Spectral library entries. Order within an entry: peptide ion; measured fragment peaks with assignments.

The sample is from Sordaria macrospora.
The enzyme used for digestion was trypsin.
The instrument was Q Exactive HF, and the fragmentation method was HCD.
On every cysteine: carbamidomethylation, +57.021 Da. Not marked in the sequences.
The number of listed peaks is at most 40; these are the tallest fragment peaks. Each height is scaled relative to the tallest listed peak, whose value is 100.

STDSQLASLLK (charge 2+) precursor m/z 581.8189
(84.045,18) immonium Q-NH3, (84.082,31) immonium K-NH3, (86.097,100) immonium L/I, (98.061,16), (101.072,19) immonium Q, (116.071,57)
(120.081,43), (129.103,46) y1-H2O, (130.087,11) y1-NH3, (136.076,35), (143.082,47), (147.113,35) y1
(158.046,22), (159.093,22), (161.092,51) a2, (171.077,50) b2-H2O, (173.129,43), (175.120,33)
(189.087,36) b2, (201.124,53), (215.067,22), (232.141,20), (254.150,10), (260.197,26) y2
(263.139,58), (284.088,24), (286.104,23) b3-H2O, (329.145,10), (353.109,32), (371.120,22)
(418.221,16), (460.312,31) y4, (531.351,25) y5, (546.278,37), (644.434,36) y6, (661.308,74)
(774.391,29), (859.524,22) y8, (861.419,26), (974.541,29) y9
Confidence: 0.99

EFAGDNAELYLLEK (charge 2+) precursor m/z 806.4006
(120.081,59) immonium F, (129.103,8) y1-H2O, (130.087,7) y1-NH3, (133.178,5), (136.076,7) immonium Y, (147.113,19) y1
(173.657,5), (186.091,8), (204.101,5), (219.115,6) internal FA, (227.175,7) internal LL, (231.113,59)
(243.135,6) internal EL, (244.091,9) internal AGD, (249.123,100) a2, (258.145,27) y2-H2O, (259.108,17) b2-H2O, (276.154,27) y2
(277.119,27) b2, (277.153,15) internal LY, (305.075,6), (305.109,10), (330.144,30) b3-H2O, (358.132,7)
(387.165,6) b4-H2O, (389.238,36) y3, (406.194,9) internal ELY, (502.323,32) y4, (665.389,34) y5, (666.383,5)
(687.275,20) b7-H2O, (778.469,10) y6, (907.511,20) y7, (976.267,5), (978.551,11) y8, (1092.593,8) y9
(1264.628,23) y11, (1335.711,13), (1336.673,7), (1438.928,5)
Confidence: 0.99

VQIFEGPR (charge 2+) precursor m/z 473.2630
(70.066,4) immonium P, (72.077,2), (72.082,100) immonium V, (86.097,20) immonium L/I, (98.238,2), (112.513,2)
(115.088,2), (117.103,45), (120.081,14) immonium F, (136.076,3), (139.146,2), (158.093,2) y1-NH3
(164.498,2), (175.120,10) y1, (183.113,3), (194.082,12), (196.144,3), (197.130,8)
(200.140,3) a2, (201.125,2), (211.108,25) b2-NH3, (214.156,7), (228.135,58) b2, (228.160,3)
(233.165,3), (233.686,2), (255.146,12) y2-NH3, (272.170,2) y2, (277.120,3) internal FE, (305.091,2)
(312.168,12) y3-NH3, (329.194,37) y3, (345.547,2), (414.724,2) y7-H2O 2+, (441.211,2) y4-NH3, (458.239,16) y4
(605.306,44) y5, (718.391,60) y6, (829.419,9) y7-NH3, (846.448,6) y7
Confidence: 0.99

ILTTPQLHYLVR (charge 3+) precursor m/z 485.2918
(101.072,6) immonium Q, (110.072,14) immonium H, (112.076,5), (115.087,18), (120.081,36), (129.102,11)
(130.087,41), (136.076,20) immonium Y, (142.123,4), (147.113,12), (157.098,11), (175.107,18) internal TT-CO
(175.122,31) y1, (185.092,11) internal TT-H2O, (187.145,5) internal LT-CO, (197.129,15) internal LT-H2O, (198.124,13) internal PQ-CO, (199.181,100) a2
(203.103,12) internal TT, (215.139,6) internal LT, (222.408,6), (226.096,5), (226.119,74) internal PQ, (227.176,26) b2
(260.198,4), (274.186,5) y2, (298.176,6), (305.094,6), (339.202,17) internal PQL, (387.271,15) y3
(456.259,4) y7-NH3 2+, (495.782,4), (513.300,35) y8 2+, (550.335,47) y4, (639.324,4) internal PQLHY, (687.396,73) y5
(800.480,63) y6, (928.538,28) y7, (1025.592,87) y8, (1344.367,9)
Confidence: 0.99

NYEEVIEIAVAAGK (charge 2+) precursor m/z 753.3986
(136.076,76) immonium Y, (146.060,12), (187.147,5), (188.071,5), (204.136,19) y2, (218.896,5)
(233.093,22), (242.078,7), (243.133,9) internal IE, (250.090,7), (250.118,100) a2, (259.092,11) internal EE
(261.086,24) b2-NH3, (275.171,10) y3, (278.114,41) b2, (305.084,10), (346.209,44) y4, (389.150,5) b3-H2O
(390.128,7) b3-NH3, (407.156,38) b3, (413.240,8) internal EIAV, (422.158,8) internal YEE, (431.749,6), (445.276,11) y5
(453.239,6), (516.313,28) y6, (519.173,7) b4-NH3, (536.201,10) b4, (602.049,5), (629.395,26) y7
(758.440,24) y8, (784.405,6), (871.524,36) y9, (874.645,5), (970.588,24) y10, (1045.868,5)
(1099.637,11) y11, (1228.673,18) y12, (1333.873,11), (1334.222,8)
Confidence: 0.99